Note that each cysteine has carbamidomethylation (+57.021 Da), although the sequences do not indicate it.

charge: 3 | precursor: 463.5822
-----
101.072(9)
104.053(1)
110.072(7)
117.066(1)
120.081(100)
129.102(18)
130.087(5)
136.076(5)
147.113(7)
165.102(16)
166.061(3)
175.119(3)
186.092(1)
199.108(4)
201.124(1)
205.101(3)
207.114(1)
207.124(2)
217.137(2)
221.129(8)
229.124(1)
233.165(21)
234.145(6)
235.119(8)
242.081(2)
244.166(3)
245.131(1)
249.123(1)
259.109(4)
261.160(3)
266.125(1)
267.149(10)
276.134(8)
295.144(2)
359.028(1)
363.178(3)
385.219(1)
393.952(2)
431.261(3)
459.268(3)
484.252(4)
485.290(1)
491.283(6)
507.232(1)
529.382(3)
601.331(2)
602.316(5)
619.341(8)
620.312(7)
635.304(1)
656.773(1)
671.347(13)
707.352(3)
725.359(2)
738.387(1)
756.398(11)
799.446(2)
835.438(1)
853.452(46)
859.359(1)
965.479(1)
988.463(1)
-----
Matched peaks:
147.113  y1
234.145  y2
491.283  y5
619.341  y6
756.398  y7
853.452  y8
261.160  b2
129.102  y1-18
130.087  y1-17
601.331  y6-18
602.316  y6-17
738.387  y7-18
835.438  y8-18
233.165  a2
201.124  internal LS
207.124  internal PH-28
235.119  internal PH
266.125  internal HQ
267.149  internal FF-28
276.134  internal FQ
295.144  internal FF
363.178  internal QPH
507.232  internal PHQSG
620.312  internal PHQSGL
101.072  immonium Q
110.072  immonium H
120.081  immonium F
Peptide call: LFFQPHQSGLSK (confidence 99%)
Modifications: none; Elemental formula: C65H97N17O17; Theoretical neutral mass: 1387.7248 Da; Error: -0.0 ppm; Explained intensity: 74%; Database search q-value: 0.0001; Protein: Ubiquitin-like modifier-activating enzyme 5 (G4VPP3); Species: Schistosoma mansoni; Stretches of unproven order: L1-F2, F3-Q4, S8-L10

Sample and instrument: The sample was taken from Schistosoma mansoni. The sample: material: esophageal fragment; time: adult, 45 days after mouse infection. The peptides result from digestion with trypsin.